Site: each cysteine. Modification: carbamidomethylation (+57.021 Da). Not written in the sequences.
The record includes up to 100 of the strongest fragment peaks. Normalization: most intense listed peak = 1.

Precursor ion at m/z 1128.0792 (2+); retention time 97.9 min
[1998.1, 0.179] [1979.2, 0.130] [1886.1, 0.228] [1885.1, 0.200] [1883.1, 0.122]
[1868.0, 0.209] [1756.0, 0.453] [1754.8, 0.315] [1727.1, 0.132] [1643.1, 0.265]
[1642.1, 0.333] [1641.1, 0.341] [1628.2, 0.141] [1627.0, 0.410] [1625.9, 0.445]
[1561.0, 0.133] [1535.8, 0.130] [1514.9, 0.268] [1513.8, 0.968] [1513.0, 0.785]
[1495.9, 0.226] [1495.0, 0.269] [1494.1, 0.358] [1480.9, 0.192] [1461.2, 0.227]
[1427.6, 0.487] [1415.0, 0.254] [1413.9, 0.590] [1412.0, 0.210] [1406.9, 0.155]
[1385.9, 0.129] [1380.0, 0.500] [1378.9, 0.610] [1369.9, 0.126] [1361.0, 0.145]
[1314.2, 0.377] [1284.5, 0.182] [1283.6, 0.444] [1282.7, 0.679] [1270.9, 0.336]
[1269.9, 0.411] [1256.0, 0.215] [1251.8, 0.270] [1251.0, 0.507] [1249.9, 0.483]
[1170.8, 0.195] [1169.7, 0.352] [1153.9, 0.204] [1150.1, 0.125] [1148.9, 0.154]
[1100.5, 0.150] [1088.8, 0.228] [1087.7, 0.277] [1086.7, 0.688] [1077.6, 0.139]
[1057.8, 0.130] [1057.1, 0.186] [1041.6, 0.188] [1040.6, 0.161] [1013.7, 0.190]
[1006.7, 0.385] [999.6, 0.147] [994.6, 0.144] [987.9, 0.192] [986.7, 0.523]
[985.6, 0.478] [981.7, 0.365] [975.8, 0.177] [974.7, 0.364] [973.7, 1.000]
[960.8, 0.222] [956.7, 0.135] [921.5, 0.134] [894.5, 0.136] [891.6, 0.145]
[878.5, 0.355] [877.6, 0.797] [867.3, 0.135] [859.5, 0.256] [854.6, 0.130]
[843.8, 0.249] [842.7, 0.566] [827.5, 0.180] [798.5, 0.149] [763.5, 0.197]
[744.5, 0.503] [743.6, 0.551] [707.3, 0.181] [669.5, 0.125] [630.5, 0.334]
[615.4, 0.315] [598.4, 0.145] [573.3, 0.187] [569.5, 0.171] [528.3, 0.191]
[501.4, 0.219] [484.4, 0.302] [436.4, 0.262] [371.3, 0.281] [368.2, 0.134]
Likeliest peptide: KLEEDFDEYIMVIEQIIK (confidence 0.99)
Mods: none | Elemental formula: C103H163N21O33S | Mass error: -0.2 ppm | Cleavages seen: 13 of 17 | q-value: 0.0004 | Precursor neutral mass: 2254.144 Da
Peak labels: y8 973.7 | b7 877.6 | b12 1513.0 | y9 1086.7 | b10 1282.7 | y11 1378.9 | b11 1413.9 | y7 842.7 | y6 743.6 | y11 isotope 1380.0 | y10 1249.9 | y14 1756.0 | b13 1625.9 | b10 isotope 1283.6 | b13 isotope 1627.0 | b8 1006.7 | y8 isotope 974.7 | y12 1494.1 | b7 isotope 878.5 | b9 1169.7 | y13 1641.1 | y5 630.5 | y13 isotope 1642.1 | b5 615.4 | b14 1754.8 | b3 371.3 | y9 isotope 1087.7 | y12 isotope 1495.0 | b7-H2O 859.5 | b11 isotope 1415.0 | y7 isotope 843.8 | y15 isotope 1886.1 | y4 501.4 | y15-NH3 1868.0 | y15 1885.1 | b9 isotope 1170.8 | y11-H2O 1361.0 | b5-NH3 598.4 | y8-NH3 956.7 | b16-NH3 1979.2 | b15 1883.1

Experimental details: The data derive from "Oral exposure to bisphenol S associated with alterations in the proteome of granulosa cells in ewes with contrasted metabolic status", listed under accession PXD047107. Organism(s): Ovis aries. The sample: strain: Ile-de-France; material: granulosa cells from preovulatory follicles; fraction: gel band 3. Digested with trypsin. Data were collected on LTQ Orbitrap Velos. Fragment tolerance: 0.5 m/z.